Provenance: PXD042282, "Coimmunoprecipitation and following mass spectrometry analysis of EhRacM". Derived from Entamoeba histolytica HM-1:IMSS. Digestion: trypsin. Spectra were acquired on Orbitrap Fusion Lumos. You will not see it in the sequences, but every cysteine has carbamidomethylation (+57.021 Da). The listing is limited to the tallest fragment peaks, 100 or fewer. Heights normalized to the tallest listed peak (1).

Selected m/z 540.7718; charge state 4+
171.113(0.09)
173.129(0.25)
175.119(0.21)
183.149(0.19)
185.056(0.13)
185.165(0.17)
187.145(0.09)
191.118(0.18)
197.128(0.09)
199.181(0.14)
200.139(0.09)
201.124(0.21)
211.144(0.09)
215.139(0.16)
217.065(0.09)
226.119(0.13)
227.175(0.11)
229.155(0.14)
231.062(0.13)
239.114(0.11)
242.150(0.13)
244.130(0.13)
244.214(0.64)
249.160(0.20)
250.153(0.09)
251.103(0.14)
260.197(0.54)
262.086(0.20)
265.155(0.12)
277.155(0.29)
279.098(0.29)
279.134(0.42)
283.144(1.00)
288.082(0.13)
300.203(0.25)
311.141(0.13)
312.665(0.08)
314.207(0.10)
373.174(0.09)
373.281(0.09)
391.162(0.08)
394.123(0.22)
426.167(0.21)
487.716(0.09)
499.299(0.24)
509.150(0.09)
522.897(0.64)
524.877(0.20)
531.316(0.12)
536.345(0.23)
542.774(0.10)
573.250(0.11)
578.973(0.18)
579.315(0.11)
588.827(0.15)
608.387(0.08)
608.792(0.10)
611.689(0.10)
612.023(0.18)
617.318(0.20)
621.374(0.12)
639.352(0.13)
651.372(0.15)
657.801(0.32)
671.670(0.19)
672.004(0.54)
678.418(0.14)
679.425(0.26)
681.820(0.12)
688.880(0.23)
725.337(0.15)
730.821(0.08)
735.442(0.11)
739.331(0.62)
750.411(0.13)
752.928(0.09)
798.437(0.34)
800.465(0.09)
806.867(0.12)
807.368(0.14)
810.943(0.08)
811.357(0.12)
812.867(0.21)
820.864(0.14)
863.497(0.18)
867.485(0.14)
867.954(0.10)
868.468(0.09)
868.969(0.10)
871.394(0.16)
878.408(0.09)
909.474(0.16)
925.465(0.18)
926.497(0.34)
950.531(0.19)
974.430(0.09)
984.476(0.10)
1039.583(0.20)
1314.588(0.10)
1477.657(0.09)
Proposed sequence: FYDDDKVTHLQFDYLIK (confidence 0.99)
PTMs: none
Precursor error: +0.3 ppm
Explained intensity: 32%
Protein: Rho GDP exchange inhibitor, putative (EHI_147570, C4M6L6)
Position in protein: 153-169
Taxon: Entamoeba histolytica
Order not shown by the fragments: I16-K17
Fragment annotation: y3²⁺ = 187.145, y2 = 260.197, a2 = 283.144, b2 = 311.141, y3 = 373.281, internal QFD = 391.162, internal YDD = 394.123, b3 = 426.167, internal YDDD = 509.150, y4 = 536.345, y14³⁺ = 578.973, y9²⁺ = 588.827, b10-H2O²⁺ = 608.792, y15³⁺ = 617.318, y10²⁺ = 639.352, y5 = 651.372, y16³⁺ = 671.670, b11²⁺ = 681.820, y11²⁺ = 688.880, y12²⁺ = 752.928, y6 = 798.437, b13²⁺ = 812.867, y14²⁺ = 867.954, y7-NH3 = 909.474, y15²⁺ = 925.465, y7 = 926.497, y8 = 1039.583